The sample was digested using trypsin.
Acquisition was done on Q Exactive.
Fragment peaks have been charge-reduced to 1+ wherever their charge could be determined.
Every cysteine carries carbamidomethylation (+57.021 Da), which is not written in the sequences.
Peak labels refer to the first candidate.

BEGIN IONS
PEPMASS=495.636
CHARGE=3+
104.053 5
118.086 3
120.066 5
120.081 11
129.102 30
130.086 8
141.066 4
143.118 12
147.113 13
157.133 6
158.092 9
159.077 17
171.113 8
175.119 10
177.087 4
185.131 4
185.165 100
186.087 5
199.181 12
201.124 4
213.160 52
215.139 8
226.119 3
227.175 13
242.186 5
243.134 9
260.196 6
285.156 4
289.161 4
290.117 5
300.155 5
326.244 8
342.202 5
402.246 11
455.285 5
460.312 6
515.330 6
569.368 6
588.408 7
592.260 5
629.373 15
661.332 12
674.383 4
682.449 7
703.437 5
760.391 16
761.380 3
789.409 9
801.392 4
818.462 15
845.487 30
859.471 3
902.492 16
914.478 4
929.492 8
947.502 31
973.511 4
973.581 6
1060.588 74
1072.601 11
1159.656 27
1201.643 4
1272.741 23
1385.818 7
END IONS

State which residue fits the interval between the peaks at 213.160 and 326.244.
The separation is 113.084, consistent with leucine or isoleucine (L/I) at residue mass 113.084.

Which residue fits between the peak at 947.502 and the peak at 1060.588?
The observed gap, 113.086, agrees with the residue mass of leucine or isoleucine (L/I), 113.084.

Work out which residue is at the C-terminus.
Residue: lysine (K).

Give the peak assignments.
129.102 [y1-H2O] | 130.086 [y1-NH3] | 147.113 [y1] | 185.165 [a2] | 199.181 [internal LL-CO] | 201.124 [internal SI] | 213.160 [b2] | 215.139 [internal LE-CO] | 227.175 [internal LL] | 242.186 [y2-H2O] | 243.134 [internal LE] | 260.196 [y2] | 326.244 [b3] | 342.202 [internal VLE] | 455.285 [internal LVLE] | 460.312 [y4] | 588.408 [y5] | 703.437 [y6] | 818.462 [y7] | 929.492 [y8-H2O] | 947.502 [y8] | 1060.588 [y9] | 1159.656 [y10] | 1272.741 [y11] | 1385.818 [y12]

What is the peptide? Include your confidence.
VLLVLEDDKSILK (firm)

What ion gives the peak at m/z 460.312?
Ion y4 is the peak at m/z 460.312: the last 4 residues (SILK), charge 1+.

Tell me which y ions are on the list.
y1, y2, y4, y5, y6, y7, y8, y9, y10, y11 and y12.

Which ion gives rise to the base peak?
The ion a2 gives the peak at m/z 185.165; it corresponds to the first 2 residues (VL), charge 1+, minus CO.